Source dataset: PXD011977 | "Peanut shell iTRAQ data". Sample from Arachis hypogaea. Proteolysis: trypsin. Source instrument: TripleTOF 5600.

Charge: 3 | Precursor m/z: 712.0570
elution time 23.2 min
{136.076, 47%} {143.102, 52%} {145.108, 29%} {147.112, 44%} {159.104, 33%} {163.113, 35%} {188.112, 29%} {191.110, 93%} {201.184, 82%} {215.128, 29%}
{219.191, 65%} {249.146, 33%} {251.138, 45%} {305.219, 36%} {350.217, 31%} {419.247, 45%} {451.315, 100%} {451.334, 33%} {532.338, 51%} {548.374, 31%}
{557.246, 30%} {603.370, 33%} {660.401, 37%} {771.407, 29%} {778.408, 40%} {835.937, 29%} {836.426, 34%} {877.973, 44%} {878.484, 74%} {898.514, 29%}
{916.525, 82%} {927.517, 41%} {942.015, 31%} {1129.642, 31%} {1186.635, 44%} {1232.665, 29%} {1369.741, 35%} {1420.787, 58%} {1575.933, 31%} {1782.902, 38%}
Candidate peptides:
* [+304.2054]-GGLATPM[+15.9949]GGGVSSLNVQLR - 90%
Chemical formula: C83[13C]7H156N27[15N]O29S
Share of listed intensity explained: 21%
Cleavages seen: 6 of 18
Organism: Arachis hypogaea
Precursor neutral mass: 2133.149 Da
Order not fixed by the main ion series: G1-G2, T5-M7, G9-V11, S12-R19
Peaks accounted for: 916.53 = y8, 1129.64 = y11, 1186.64 = y12, 419.25 = b2, 532.34 = b3, 603.37 = b4, 898.51 = y8-H2O, 877.97 = y18-H2O 2+